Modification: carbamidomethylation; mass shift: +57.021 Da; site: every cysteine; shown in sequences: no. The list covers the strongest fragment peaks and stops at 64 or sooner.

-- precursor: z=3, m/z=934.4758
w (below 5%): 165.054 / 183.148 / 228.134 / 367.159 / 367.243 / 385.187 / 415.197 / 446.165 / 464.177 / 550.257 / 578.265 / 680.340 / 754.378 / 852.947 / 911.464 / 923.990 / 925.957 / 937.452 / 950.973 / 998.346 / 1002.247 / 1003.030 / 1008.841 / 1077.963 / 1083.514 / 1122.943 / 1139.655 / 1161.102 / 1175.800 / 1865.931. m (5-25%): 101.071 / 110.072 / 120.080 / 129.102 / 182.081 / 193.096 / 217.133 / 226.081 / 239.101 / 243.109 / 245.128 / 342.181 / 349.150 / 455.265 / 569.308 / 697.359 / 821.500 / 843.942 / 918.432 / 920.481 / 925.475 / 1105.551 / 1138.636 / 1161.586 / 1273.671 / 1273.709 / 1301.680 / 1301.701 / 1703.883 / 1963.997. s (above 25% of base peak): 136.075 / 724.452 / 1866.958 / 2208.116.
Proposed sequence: PLRIPFPPYGYPFGTYPPFLNQGY [near certain, 99%]
PTMs: none | Monoisotopic mass: 2800.4053 Da | Error: +0.1 ppm | Matched intensity: 70% | Cleavages seen: 13 of 23 | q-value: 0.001 | Protein: Follicular dendritic cell secreted peptide (Fdcsp, H9CWD5) | Order not fixed by the main ion series: P1-R3, I4-F6, P8-G10, P12-T15, P18-F19
Assigned peaks:
ion	m/z
immonium Q	101.071
immonium F	120.080
immonium Y	136.075
y1	182.081
a2	183.148
internal PF-CO	217.133
internal LN	228.134
y2	239.101
internal NQ	243.109
internal PF	245.128
internal PFP	342.181
y3-H2O	349.150
y3	367.159
b3	367.243
internal PPYG	415.197
internal IPFP	455.265
y4-NH3	464.177
internal PPFLN	569.308
internal PPFLNQ	697.359
b6	724.452
b7	821.500
y8-NH3	918.432
b10	1138.636
b20++	1161.102
a11	1273.709
b11	1301.701
b15	1703.883
b16	1866.958
b17	1963.997
b19	2208.116

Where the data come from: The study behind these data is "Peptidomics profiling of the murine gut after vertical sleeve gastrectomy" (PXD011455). This sample is of Mus musculus origin. The study asks whether raised plasma GLP-1 and PYY after bariatric surgery come from changes in gut hormone production. Peptides were profiled in stomach, intestinal regions and pancreas of mice after vertical sleeve gastrectomy or sham surgery. Sample details: extract: 80% acetonitrile supernatant, HLB solid phase extraction, reduced and alkylated peptides. Undigested sample; no protease applied. Tandem mass spectra were obtained on Q Exactive.